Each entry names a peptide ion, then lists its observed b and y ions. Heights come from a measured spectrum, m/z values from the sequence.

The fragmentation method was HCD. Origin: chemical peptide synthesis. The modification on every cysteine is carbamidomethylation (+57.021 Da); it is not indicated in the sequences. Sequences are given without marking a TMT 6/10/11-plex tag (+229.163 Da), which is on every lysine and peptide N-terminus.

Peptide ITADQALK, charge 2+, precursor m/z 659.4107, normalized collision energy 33
343.25: 65 "b1+"
376.28: 55 "y1+"
444.30: 26 "b2+"
489.36: 28 "y2+"
515.34: 15 "b3+"
560.40: 25 "y3+"
630.37: 100 "b4+"
688.46: 70 "y4+"
758.42: 25 "b5+"
803.48: 24 "y5+"
829.46: 33 "b6+"
874.52: 23 "y6+"
942.55: 31 "b7+"
975.57: 89 "y7+"

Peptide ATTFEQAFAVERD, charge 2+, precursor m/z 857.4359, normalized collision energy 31
290.15: 51 "y2+"
301.21: 77 "b1+"
402.26: 39 "b2+"
419.19: 14 "y3+"
503.30: 32 "b3+"
518.26: 11 "y4+"
589.29: 17 "y5+"
650.37: 23 "b4+"
736.36: 15 "y6+"
779.41: 48 "b5+"
790.92: 100 "b12++"
807.40: 22 "y7+"
907.47: 28 "b6+"
935.46: 33 "y8+"
978.51: 39 "b7+"
1064.50: 21 "y9+"
1125.58: 27 "b8+"
1196.61: 26 "b9+"
1211.57: 22 "y10+"
1295.68: 13 "b10+"
1312.62: 23 "y11+"
1413.66: 35 "y12+"
1424.73: 11 "b11+"

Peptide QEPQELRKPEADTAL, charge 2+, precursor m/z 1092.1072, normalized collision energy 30
487.27: 20 "b2+"
847.49: 20 "b10++"
848.98: 20 "y13++"
940.52: 100 "b12++"
1026.56: 20 "b14++"

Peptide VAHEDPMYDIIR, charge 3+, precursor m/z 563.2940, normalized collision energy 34
175.12: 12 "y1+"
269.17: 32 "b3++"
288.20: 3 "y2+"
329.24: 9 "b1+"
333.69: 18 "b4++"
391.21: 100 "b5++"
400.28: 43 "b2+"
401.29: 26 "y3+"
439.73: 11 "b6++"
454.24: 9 "y7++"
505.25: 2 "b7++"
516.31: 11 "y4+"
537.33: 19 "b3+"
644.30: 3 "b9++"
644.80: 6 "y10++"
666.38: 4 "b4+"
679.38: 24 "y5+"
781.40: 18 "b5+"
810.42: 12 "y6+"
907.47: 41 "y7+"
1022.50: 4 "y8+"
1151.54: 2 "y9+"

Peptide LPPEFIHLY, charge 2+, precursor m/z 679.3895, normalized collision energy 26
295.17: 3 "y2+"
343.25: 12 "b1+"
432.22: 14 "y3+"
532.31: 100 "b7++"
545.31: 2 "y4+"
588.85: 62 "b8++"
666.40: 7 "b4+"
692.38: 2 "y5+"
813.47: 15 "b5+"
926.55: 52 "b6+"
1015.52: 15 "y8+"
1063.61: 4 "b7+"

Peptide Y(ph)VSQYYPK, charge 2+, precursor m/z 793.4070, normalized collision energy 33
376.28: 12 "y1+"
473.20: 24 "b1+"
473.33: 100 "y2+"
572.27: 13 "b2+"
636.39: 19 "y3+"
659.30: 5 "b3+"
787.36: 15 "b4+"
799.46: 10 "y4+"
927.51: 3 "y5+"
950.42: 16 "b5+"
1014.55: 7 "y6+"
1113.49: 18 "b6+"

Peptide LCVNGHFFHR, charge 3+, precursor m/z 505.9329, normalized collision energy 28
175.12: 43 "y1+"
303.66: 2 "y4++"
312.18: 12 "y2+"
343.25: 8 "b1+"
372.19: 29 "y5++"
400.70: 15 "y6++"
455.74: 58 "b6++"
457.72: 8 "y7++"
459.25: 54 "y3+"
503.28: 27 "b2+"
507.26: 3 "y8++"
529.28: 26 "b7++"
602.35: 17 "b3+"
602.81: 12 "b8++"
606.31: 100 "y4+"
671.34: 16 "b9++"
716.40: 19 "b4+"
743.37: 13 "y5+"
773.42: 52 "b5+"
800.40: 12 "y6+"
910.48: 4 "b6+"
914.44: 8 "y7+"
1057.55: 3 "b7+"
1204.61: 4 "b8+"

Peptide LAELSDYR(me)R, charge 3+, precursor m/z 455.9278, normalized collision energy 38
173.12: 1 "y2++"
175.12: 22 "y1+"
254.65: 100 "y3++"
312.17: 2 "y4++"
343.25: 12 "b1+"
355.68: 2 "y5++"
412.22: 8 "y6++"
414.29: 16 "b2+"
508.30: 2 "y3+"
512.26: 4 "y8++"
543.33: 21 "b3+"
596.33: 1 "b8++"
656.42: 3 "b4+"
743.45: 1 "b5+"
858.48: 6 "b6+"

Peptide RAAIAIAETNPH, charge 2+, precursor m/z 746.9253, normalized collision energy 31
156.08: 32 "y1+"
253.13: 100 "y2+"
367.17: 5 "y3+"
386.27: 5 "b1+"
413.28: 2 "b6++"
448.80: 4 "b7++"
457.31: 1 "b2+"
468.22: 8 "y4+"
513.32: 12 "b8++"
528.35: 2 "b3+"
563.84: 15 "b9++"
597.26: 2 "y5+"
620.86: 36 "b10++"
641.43: 3 "b4+"
668.30: 5 "y6+"
669.39: 9 "b11++"
712.47: 5 "b5+"
781.38: 2 "y7+"
825.55: 8 "b6+"
852.42: 2 "y8+"
896.59: 6 "b7+"
1025.63: 13 "b8+"
1126.68: 6 "b9+"
1240.72: 50 "b10+"

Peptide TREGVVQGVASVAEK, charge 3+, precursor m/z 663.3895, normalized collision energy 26
288.68: 2 "y3++"
308.68: 2 "b3++"
338.22: 2 "y4++"
376.28: 19 "y1+"
381.73: 2 "y5++"
386.73: 2 "b5++"
417.25: 2 "y6++"
436.26: 5 "b6++"
500.29: 18 "b7++"
505.32: 33 "y2+"
528.80: 16 "b8++"
559.32: 2 "y9++"
576.36: 83 "y3+"
578.34: 66 "b9++"
613.86: 71 "b10++"
657.37: 100 "b11++"
675.42: 22 "y4+"
706.91: 60 "b12++"
742.43: 41 "b13++"
762.46: 39 "y5+"
772.45: 2 "b5+"
806.95: 18 "b14++"
833.49: 37 "y6+"
871.52: 4 "b6+"
932.56: 3 "y7+"
989.58: 8 "y8+"
999.58: 3 "b7+"
1056.60: 2 "b8+"
1117.64: 2 "y9+"
1155.67: 6 "b9+"
1226.71: 5 "b10+"
1313.74: 2 "b11+"
1372.80: 1 "y12+"

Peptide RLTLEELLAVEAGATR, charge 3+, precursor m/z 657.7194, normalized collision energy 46
175.12: 36 "y1+"
193.64: 6 "b1++"
250.18: 1 "b2++"
276.17: 6 "y2+"
300.71: 7 "b3++"
347.20: 4 "y3+"
357.25: 6 "b4++"
386.27: 9 "b1+"
404.23: 16 "y4+"
421.77: 54 "b5++"
475.26: 52 "y5+"
486.29: 100 "b6++"
499.36: 1 "b2+"
542.83: 37 "b7++"
599.37: 16 "b8++"
600.40: 5 "b3+"
604.30: 35 "y6+"
634.89: 10 "b9++"
703.37: 26 "y7+"
713.49: 6 "b4+"
774.41: 39 "y8+"
842.53: 25 "b5+"
887.49: 16 "y9+"
971.57: 47 "b6+"
1000.58: 4 "y10+"
1084.66: 11 "b7+"
1129.62: 1 "y11+"
1197.74: 3 "b8+"
1268.78: 2 "b9+"

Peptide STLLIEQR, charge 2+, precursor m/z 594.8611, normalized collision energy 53
175.12: 64 "y1+"
273.16: 2 "y4++"
303.18: 47 "y2+"
317.20: 37 "b1+"
418.25: 100 "b2+"
432.22: 4 "y3+"
531.33: 89 "b3+"
545.30: 2 "y4+"
644.42: 27 "b4+"
658.39: 3 "y5+"
757.50: 2 "b5+"